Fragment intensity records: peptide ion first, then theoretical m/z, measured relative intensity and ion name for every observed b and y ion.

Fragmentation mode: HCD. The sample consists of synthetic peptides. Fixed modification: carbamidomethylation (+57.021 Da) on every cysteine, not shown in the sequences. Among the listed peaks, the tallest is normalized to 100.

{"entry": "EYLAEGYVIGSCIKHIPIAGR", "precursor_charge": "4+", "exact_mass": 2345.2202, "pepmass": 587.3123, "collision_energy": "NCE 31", "peaks": [[175.119, 5, "y1"], [232.140, 2, "y2"], [257.161, 20, "y5(2+)"], [293.113, 14, "b2"], [303.178, 7, "y3"], [382.232, 3, "y7(2+)"], [406.197, 4, "b3"], [416.262, 4, "y4"], [446.280, 2, "y8(2+)"], [474.606, 4, "y13(3+)"], [477.234, 2, "b4"], [502.822, 1, "y9(2+)"], [507.629, 3, "y14(3+)"], [513.314, 82, "y5"], [561.984, 2, "y15(3+)"], [580.991, 6, "y16(3+)"], [582.837, 5, "y10(2+)"], [624.005, 4, "y17(3+)"], [647.684, 5, "y18(3+)"], [654.864, 98, "y12(2+)"], [663.298, 3, "b6"], [711.406, 100, "y13(2+)"], [760.940, 45, "y14(2+)"], [763.457, 20, "y7"], [826.362, 3, "b7"], [842.472, 7, "y15(2+)"], [870.983, 23, "y16(2+)"], [891.552, 6, "y8"], [925.430, 2, "b8"], [935.504, 6, "y17(2+)"], [971.022, 4, "y18(2+)"], [1004.636, 2, "y9"], [1308.720, 2, "y12"]]}

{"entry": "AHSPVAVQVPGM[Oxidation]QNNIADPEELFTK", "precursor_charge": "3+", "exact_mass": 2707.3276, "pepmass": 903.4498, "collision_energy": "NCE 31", "peaks": [[147.113, 12, "y1"], [209.103, 35, "b2"], [248.160, 22, "y2"], [296.135, 37, "b3"], [331.685, 5, "b7(2+)"], [395.229, 29, "y3"], [395.714, 4, "b8(2+)"], [492.257, 17, "b5"], [508.313, 18, "y4"], [563.294, 26, "b6"], [637.356, 14, "y5"], [662.362, 34, "b7"], [766.398, 3, "y6"], [790.421, 57, "b8"], [830.417, 4, "b16(2+)"], [833.393, 2, "y14(2+)"], [863.451, 100, "y7"], [889.489, 72, "b9"], [910.430, 29, "y16(2+)"], [978.478, 26, "y8"], [1043.563, 5, "b11"], [1049.515, 60, "y9"], [1162.599, 12, "y10"], [1190.599, 5, "b12"], [1276.642, 11, "y11"], [1281.618, 3, "b24(2+)"], [1390.685, 6, "y12"]]}

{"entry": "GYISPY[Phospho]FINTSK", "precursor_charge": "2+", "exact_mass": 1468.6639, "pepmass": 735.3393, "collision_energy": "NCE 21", "peaks": [[221.092, 18, "b2"], [334.176, 34, "b3"], [421.208, 38, "b4"], [449.235, 3, "y4"], [525.239, 64, "y8(2+)"], [568.755, 100, "y9(2+)"], [625.297, 29, "y10(2+)"], [952.418, 3, "y7"], [1049.470, 77, "y8"], [1136.502, 80, "y9"], [1249.586, 3, "y10"]]}